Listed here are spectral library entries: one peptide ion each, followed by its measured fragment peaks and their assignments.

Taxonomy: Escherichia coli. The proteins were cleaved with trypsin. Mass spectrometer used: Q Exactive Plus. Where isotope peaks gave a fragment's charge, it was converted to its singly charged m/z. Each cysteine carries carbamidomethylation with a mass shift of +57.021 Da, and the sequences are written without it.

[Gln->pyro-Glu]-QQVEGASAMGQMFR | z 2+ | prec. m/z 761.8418
127.873  22
144.969  20
158.608  35
212.100  20 (a2)
240.099  25 (b2)
339.169  23 (b3)
408.652  27
525.233  27 (b5)
578.502  21
634.457  24
638.306  46 (y5)
769.345  43 (y6)
840.380  35 (y7)
927.414  100 (y8)
1006.520  25
1055.468  56 (y10)
1096.453  25
Match probability: 99%

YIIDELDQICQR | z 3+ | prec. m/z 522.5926
101.071  3 (Q immonium)
102.055  6 (E immonium)
120.081  6
129.102  10
136.076  14 (Y immonium)
149.045  6
158.557  11
167.056  11
169.052  5
170.117  4
172.689  3
175.119  17 (y1)
181.132  3
202.331  3
216.893  3
223.064  4
225.061  5
229.118  5
244.092  6
244.498  4
249.160  15 (a2)
261.974  4
277.154  8 (b2)
282.048  3
283.049  15
290.132  4
299.062  19
300.061  41
301.058  100
346.973  6
358.163  6 (internal IDE)
361.025  6
363.020  3
382.229  5
408.484  3
416.037  6
417.036  16
418.032  22
463.208  56 (y3)
487.303  5
547.275  4
557.377  4
558.379  4
565.704  3
576.294  10 (y4)
634.253  6
687.323  4 (y5-NH3)
689.318  4
704.359  6 (y5)
726.162  4
727.336  5
811.936  5
819.374  5 (y6)
867.821  4
1177.723  4
Match probability: 99%